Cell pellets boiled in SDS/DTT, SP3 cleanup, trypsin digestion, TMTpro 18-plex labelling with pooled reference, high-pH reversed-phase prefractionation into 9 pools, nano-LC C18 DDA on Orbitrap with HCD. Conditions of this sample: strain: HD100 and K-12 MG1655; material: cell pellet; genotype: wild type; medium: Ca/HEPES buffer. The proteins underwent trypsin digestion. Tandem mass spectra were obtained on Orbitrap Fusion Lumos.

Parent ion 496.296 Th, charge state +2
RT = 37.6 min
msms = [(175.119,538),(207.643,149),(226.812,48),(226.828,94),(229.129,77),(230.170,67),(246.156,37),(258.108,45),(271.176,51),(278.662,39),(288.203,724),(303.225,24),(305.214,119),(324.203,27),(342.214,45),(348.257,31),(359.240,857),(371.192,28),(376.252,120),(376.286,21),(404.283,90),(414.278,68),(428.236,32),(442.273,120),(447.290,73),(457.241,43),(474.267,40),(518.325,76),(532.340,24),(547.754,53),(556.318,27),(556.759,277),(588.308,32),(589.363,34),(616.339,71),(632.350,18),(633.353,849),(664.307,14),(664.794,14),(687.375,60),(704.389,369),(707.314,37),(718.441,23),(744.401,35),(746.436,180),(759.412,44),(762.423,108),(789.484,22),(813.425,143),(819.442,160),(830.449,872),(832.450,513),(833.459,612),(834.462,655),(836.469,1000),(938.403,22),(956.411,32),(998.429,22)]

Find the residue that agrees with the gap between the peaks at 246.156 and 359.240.
The spacing comes out at 113.084. That corresponds to leucine or isoleucine (L/I), residue mass 113.084.

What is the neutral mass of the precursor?
Neutral mass = 2 × (m/z − 1.00728) = 990.577 Da.

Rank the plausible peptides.
[TMTpro]-AAADLAR
Est. probability: 0.98
Other candidates: -

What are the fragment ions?
175.119 -> y1, 229.129 -> y2-NH3, 246.156 -> y2, 258.108 -> int(AAD), 305.214 -> tag ion, 342.214 -> y3-NH3, 348.257 -> a1, 359.240 -> y3, 371.192 -> int(AADL), 376.252 -> b1, 447.290 -> b2, 457.241 -> y4-NH3, 474.267 -> y4, 518.325 -> b3, 616.339 -> y6, 633.353 -> b4, 718.441 -> a5, 746.436 -> b5

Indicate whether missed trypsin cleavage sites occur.
None were missed.

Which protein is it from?
Methyl-accepting chemotaxis protein (Bd3092, Q6MIQ9), residues 285 to 291.

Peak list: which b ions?
b1, b2, b3, b4 and b5.

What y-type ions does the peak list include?
y1, y2, y3, y4 and y6.